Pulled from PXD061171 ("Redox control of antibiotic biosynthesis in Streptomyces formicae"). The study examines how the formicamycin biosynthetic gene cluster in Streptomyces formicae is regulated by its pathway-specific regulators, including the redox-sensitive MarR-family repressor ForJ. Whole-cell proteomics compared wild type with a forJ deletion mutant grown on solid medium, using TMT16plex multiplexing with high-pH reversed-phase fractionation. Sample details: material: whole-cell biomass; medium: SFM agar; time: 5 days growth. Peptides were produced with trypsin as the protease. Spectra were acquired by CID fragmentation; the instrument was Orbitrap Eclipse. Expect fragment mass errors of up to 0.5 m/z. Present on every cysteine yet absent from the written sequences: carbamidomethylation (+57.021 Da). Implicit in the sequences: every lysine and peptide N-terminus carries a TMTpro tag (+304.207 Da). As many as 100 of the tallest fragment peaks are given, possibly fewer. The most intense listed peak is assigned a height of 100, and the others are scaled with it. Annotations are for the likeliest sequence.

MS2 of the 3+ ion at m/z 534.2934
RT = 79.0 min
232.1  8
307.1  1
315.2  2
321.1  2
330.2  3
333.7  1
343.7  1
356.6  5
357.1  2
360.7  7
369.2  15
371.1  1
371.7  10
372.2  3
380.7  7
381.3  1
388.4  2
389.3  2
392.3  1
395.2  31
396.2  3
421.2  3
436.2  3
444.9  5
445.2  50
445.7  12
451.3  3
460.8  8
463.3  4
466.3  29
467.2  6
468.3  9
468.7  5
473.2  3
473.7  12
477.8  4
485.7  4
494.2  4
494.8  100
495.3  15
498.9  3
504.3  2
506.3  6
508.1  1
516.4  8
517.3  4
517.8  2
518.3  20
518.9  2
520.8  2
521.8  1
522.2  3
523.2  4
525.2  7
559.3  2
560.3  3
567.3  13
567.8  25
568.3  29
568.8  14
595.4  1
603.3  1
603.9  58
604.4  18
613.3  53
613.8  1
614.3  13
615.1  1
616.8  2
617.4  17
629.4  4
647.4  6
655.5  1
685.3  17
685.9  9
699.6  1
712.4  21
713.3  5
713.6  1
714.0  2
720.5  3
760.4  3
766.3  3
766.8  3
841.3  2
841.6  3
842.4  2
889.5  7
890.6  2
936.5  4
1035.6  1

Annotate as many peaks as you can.
232.1 = y2, 395.2 = y3, 466.3 = y4, 613.3 = y5, 712.4 = y6, 421.2 = y7++, 477.8 = y8++, 560.3 = b3, 647.4 = b4, 760.4 = b5, 889.5 = b6, 445.2 = b6++, 494.8 = b7++, 568.3 = b8++, 603.9 = b9++, 685.3 = b10++, 714.0 = b11++, 936.5 = y8-H2O, 629.4 = b4-H2O, 396.2 = y3 13C, 467.2 = y4 13C, 713.3 = y6 13C, 890.6 = b6 13C

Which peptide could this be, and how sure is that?
1. SPASLEVFAYGR [confident]

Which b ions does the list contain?
b3, b4, b5, b6, b7, b8, b9, b10 and b11.

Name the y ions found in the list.
y2, y3, y4, y5, y6, y7 and y8.

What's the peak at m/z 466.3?
Ion y4 is the peak at m/z 466.3: the last 4 residues (AYGR), charge 1+.